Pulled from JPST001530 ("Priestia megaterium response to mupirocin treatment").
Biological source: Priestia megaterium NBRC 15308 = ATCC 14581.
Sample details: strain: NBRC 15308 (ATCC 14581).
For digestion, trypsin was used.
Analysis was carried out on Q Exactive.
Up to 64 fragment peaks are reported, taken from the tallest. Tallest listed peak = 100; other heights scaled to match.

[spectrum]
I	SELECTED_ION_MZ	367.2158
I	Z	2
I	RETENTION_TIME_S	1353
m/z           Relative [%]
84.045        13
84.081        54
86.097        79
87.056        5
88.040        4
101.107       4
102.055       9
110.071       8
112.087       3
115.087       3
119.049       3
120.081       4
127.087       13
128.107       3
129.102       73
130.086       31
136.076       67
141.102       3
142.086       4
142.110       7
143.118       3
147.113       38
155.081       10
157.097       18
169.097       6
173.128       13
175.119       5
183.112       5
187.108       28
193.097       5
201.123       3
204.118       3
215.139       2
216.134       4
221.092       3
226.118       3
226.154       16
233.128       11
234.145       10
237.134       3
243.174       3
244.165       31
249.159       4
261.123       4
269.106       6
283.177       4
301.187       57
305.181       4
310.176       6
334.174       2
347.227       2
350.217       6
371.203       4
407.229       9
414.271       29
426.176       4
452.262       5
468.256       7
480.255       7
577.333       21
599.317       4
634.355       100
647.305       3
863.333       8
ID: VGYLGPK (very strong, 99%)
Elemental formula: C35H56N8O9
Theoretical neutral mass: 732.4170 Da
Error: +0.0 ppm
Explained intensity: 72%
Bond coverage: 6 of 6
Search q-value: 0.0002
Organism: Priestia megaterium
Precursor neutral mass: 732.417 Da
Explained peaks: 84.08 -> imm(K-17), 86.10 -> imm(L/I), 101.11 -> imm(K), 127.09 -> GP-28 internal, 129.10 -> a2, 130.09 -> y1-17, 136.08 -> imm(Y), 147.11 -> y1, 155.08 -> GP internal, 157.10 -> b2, 193.10 -> GY-28 internal, 221.09 -> GY internal, 226.15 -> y2-18, 244.17 -> y2, 283.18 -> y3-18, 301.19 -> y3, 334.17 -> GYL internal, 414.27 -> y4, 577.33 -> y5, 634.36 -> y6